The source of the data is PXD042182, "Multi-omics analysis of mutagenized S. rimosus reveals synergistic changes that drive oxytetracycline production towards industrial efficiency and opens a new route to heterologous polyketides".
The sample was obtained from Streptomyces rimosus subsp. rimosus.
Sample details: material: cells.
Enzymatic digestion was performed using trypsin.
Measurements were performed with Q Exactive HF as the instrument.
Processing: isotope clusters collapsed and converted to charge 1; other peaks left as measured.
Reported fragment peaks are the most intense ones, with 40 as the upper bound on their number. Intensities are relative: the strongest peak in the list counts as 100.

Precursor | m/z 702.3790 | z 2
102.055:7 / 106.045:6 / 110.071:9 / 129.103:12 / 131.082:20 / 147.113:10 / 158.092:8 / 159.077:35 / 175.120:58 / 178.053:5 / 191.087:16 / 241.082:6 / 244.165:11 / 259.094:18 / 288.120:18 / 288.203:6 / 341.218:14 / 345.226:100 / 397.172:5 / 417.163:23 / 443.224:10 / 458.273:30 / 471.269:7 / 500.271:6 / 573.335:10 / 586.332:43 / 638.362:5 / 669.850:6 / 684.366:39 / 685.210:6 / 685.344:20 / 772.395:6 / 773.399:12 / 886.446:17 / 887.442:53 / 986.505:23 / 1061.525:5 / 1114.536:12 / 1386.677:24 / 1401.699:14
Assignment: TGEGLDHLVHGIR, long shot, 20%; else ARTSSAQALTELR, long shot, 10%
Labelled peaks (top candidate):
imm(E)	102.055
imm(H)	110.071
a(2)+	131.082
y(1)-NH3+	158.092
b(2)+	159.077
y(1)+	175.120
b(3)+	288.120
y(2)+	288.203
y(3)+	345.226